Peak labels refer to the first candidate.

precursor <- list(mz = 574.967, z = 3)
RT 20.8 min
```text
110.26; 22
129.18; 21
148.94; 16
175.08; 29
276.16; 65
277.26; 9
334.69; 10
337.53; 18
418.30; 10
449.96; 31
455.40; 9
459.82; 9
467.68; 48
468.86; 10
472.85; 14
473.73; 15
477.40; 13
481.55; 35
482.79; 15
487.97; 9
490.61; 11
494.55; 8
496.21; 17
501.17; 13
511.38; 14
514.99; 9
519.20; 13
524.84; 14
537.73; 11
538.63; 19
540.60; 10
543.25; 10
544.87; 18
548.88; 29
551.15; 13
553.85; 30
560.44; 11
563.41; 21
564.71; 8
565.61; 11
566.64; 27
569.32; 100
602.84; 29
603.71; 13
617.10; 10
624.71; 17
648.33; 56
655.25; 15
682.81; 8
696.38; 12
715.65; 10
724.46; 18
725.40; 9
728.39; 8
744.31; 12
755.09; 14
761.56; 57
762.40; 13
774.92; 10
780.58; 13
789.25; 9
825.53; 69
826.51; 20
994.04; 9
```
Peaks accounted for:
- 175.08: y1
- 276.16: y2
- 519.20: y4
- 648.33: y5
- 761.56: y6
- 449.96: y7(2+)
- 511.38: b5
- 825.53: b8
- 481.55: b9(2+)
- 538.63: b10(2+)
- 602.84: b11(2+)
- 724.46: b13(2+)
- 774.92: b14(2+)
- 569.32: precursor-18(3+)
- 110.26: Imm-H
- 762.40: y6 iso1
- 826.51: b8 iso1
Assignment: TGRPVISNHLENETR (confident, 99%)
Modifications: none
Chemical formula: C71H119N25O25
Bonds covered: 7 of 14
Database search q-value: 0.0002

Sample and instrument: Species of origin: Methylorubrum extorquens PA1. Sample conditions: strain: PA1; material: bacterial cells; setting: in planta (Arabidopsis thaliana phyllosphere). Protease for the digest: trypsin. Tandem mass spectra were obtained on Orbitrap Fusion by means of HCD fragmentation. Fragment m/z values are accurate only to about 0.5.